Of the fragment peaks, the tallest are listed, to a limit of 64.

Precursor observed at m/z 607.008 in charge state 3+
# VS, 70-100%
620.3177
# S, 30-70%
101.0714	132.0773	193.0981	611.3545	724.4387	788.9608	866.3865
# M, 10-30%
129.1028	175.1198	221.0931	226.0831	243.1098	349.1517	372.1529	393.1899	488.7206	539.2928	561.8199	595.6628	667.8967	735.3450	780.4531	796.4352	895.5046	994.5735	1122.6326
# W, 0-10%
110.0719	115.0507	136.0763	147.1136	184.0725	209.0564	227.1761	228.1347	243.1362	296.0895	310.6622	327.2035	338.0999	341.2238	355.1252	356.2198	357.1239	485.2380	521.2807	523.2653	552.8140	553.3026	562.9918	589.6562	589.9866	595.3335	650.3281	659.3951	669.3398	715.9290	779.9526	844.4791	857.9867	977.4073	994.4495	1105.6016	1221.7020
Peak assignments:
ion	m/z
imm(Q)	101.0714
imm(H)	110.0719
y1-H2O	129.1028
y1	147.1136
b2-NH3	226.0831
int(LL)	227.1761
int(VQ)	228.1347
b2	243.1098
int(EL)	243.1362
int(VQV)	327.2035
b3-NH3	355.1252
int(ELL)	356.2198
b3	372.1529
int(PTGH)	393.1899
b4	485.2380
y5-H2O	521.2807
y5	539.2928
y10-H2O++	552.8140
y10-NH3++	553.3026
y10++	561.8199
y11++	611.3545
y6-H2O	650.3281
y12++	667.8967
y13-NH3++	715.9290
y13++	724.4387
y14-H2O++	779.9526
y14-NH3++	780.4531
y14++	788.9608
y7	796.4352
y15-NH3++	844.4791
y8	895.5046
y9	994.5735
y10-NH3	1105.6016
y10	1122.6326
y11	1221.7020
Match: NQELLVQVVKEPTGHK
Probability correct: 99%
Other contenders: none in contention
Modified residues: none
Backbone bonds with an ion: 10 of 15
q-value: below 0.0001
Precursor neutral mass: 1818.002 Da
Another precursor seems to contribute: GYQMDPANYR, charge 2, m/z 607.77; its peaks: y1 175.1198, b2 221.0931, b3 349.1517, y4 523.2653, y5 620.3177, y6 735.3450, y7 866.3865, y8 994.4495

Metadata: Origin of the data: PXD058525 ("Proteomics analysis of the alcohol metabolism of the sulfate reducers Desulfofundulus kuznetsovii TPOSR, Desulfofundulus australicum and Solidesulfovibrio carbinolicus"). Recorded for this sample: material: cells; genotype: wild type; treatment: electron donor: methanol; dose: 20 mM; medium: sulfate basal medium with cobalt and vitamin B12; time: mid-exponential phase. The digest was prepared with trypsin. MS/MS on Orbitrap Exploris 480, fragmentation by HCD.